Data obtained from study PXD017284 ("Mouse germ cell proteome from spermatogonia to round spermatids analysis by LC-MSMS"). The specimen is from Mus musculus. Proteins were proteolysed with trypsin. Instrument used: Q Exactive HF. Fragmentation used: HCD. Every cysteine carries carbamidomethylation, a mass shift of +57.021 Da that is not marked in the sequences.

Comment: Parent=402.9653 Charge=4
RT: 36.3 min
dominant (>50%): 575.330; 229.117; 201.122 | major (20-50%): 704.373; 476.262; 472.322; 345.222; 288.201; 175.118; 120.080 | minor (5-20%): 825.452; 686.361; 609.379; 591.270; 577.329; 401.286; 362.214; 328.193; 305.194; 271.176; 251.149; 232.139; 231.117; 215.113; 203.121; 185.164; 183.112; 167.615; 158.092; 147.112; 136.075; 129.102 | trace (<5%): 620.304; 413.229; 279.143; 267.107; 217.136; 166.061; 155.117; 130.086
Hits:
#1 KIHEEFSEHALLR: 99%
Mods: none
Molecular formula: C72H113N21O21
Calculated mass: 1607.8420 Da
Precursor mass error: -6.1 ppm
Explained intensity: 29%
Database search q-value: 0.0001
Species: Mus musculus
Order not fixed by the main ion series: K1-F6, S7-E8
Peaks accounted for:
175.118 → y1 +R
288.201 → y2 +L
401.286 → y3 +L
472.322 → y4 +A
609.379 → y5 +H
305.194 → y5++
825.452 → y7 +SE
413.229 → y7++
158.092 → y1-NH3
271.176 → y2-NH3
362.214 → b3-NH3
620.304 → b5-NH3
120.080 → imm. F
Another precursor seems to contribute: VEVMLGR, charge 2, m/z 402.22; its peaks: b2 229.117, y2 232.139, y3 345.222, y4 476.262, y5 575.330, y6 704.373